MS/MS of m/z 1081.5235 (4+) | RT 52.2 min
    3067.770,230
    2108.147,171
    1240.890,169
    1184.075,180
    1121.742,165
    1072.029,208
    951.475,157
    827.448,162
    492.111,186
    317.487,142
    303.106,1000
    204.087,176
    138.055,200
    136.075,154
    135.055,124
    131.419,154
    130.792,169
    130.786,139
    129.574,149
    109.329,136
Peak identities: nothing assigned
Possible peptides: none found

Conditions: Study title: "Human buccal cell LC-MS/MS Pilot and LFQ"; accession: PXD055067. Species sampled: Homo sapiens. Sample details: material: buccal epithelial cells; clinical group: healthy control. The enzyme used for digestion was trypsin. Fragmentation: HCD; instrument: Q Exactive HF-X.